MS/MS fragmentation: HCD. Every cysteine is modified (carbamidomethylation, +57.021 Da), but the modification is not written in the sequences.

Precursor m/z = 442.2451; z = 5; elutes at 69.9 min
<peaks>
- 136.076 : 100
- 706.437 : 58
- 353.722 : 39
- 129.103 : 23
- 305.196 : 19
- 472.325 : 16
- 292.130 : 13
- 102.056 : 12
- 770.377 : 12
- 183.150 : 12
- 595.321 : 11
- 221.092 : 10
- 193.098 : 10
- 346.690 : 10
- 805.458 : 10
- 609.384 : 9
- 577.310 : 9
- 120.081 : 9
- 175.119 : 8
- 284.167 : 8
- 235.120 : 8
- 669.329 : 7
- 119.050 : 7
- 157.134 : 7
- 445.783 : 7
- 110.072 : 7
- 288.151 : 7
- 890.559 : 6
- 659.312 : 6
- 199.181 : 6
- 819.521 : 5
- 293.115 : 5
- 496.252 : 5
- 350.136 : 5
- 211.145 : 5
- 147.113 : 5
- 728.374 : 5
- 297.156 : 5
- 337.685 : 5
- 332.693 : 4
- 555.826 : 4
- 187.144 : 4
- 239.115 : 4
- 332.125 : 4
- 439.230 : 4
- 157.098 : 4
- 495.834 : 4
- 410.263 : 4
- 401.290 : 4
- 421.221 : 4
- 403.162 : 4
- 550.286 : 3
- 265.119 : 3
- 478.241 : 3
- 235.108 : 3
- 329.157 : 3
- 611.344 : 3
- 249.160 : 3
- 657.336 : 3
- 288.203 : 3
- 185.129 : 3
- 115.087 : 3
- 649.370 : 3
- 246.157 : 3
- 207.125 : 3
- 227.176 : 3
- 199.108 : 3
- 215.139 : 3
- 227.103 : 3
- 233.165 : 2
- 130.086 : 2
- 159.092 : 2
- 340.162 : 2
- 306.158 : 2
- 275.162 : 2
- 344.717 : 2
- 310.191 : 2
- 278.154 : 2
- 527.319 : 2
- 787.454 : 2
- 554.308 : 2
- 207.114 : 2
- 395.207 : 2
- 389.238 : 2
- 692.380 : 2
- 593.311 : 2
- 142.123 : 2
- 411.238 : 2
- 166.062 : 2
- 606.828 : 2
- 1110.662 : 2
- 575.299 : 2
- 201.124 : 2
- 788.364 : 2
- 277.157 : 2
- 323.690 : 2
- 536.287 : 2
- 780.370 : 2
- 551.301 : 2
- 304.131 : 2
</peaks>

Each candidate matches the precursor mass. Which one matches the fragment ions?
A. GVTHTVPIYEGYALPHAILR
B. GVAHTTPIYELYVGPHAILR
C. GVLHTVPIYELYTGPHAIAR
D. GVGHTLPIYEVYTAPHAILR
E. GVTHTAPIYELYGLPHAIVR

A fits best.

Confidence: 0.99
Assigned peaks: 102.056 E immonium, 110.072 H immonium, 129.103 a2, 136.076 Y immonium, 157.098 b2, 157.134 int(AL-CO), 175.119 y1, 183.150 int(PI-CO), 185.129 int(AL), 193.098 int(GY-CO), 199.181 int(IL-CO), 201.124 int(VT), 207.114 int(YA-CO), 207.125 int(PH-CO), 211.145 int(PI), 221.092 int(GY), 227.176 int(IL), 235.108 int(YA), 235.120 int(PH), 239.115 int(TH), 249.160 int(IY-CO), 265.119 int(YE-CO), 277.157 int(IY), 288.203 y2, 292.130 int(GYA), 293.115 int(YE), 305.196 y5^2, 306.158 int(PHA), 332.125 int(YEG-H2O), 337.685 b7-H2O^2, 340.162 int(THT), 346.690 b7^2, 350.136 int(YEG), 353.722 y6^2, 395.207 b4, 401.290 y3, 410.263 y7^2, 439.230 int(VTHT), 445.783 y8^2, 472.325 y4, 478.241 b5-H2O, 496.252 b5, 527.319 y9^2, 555.826 y10^2, 577.310 b6-H2O, 595.321 b6, 609.384 y5, 611.344 y11-H2O^2, 692.380 b7, 706.437 y6, 787.454 b8-H2O, 805.458 b8, 819.521 y7, 890.559 y8